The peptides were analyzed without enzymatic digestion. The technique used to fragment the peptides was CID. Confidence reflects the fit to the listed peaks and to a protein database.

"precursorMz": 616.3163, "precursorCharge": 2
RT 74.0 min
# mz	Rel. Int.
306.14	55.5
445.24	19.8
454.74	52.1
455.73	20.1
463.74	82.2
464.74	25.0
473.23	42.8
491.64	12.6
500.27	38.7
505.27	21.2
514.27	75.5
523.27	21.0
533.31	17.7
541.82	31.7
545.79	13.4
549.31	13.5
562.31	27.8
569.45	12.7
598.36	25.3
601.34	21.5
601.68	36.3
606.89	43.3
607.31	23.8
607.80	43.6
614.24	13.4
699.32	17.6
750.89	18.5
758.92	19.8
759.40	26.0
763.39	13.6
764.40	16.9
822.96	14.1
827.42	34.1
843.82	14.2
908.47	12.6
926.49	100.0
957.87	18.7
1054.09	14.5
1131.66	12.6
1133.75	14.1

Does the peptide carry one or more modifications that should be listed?
Modifications to report: none.

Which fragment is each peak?
y2 +TW = 306.14, y4 +KV = 533.31, y6 +PE = 759.40, b4 = 473.23, b6 +PE = 699.32, b7 +K = 827.42, b8 +V = 926.49, b8²⁺ = 463.74, b9²⁺ +T = 514.27, b8-H2O = 908.47, b8-H2O²⁺ = 454.74, b9-H2O²⁺ = 505.27, precursor-H2O²⁺ = 607.31, precursor-NH3²⁺ = 607.80

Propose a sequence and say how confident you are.
  NARMPEKVTW (prob. 99%)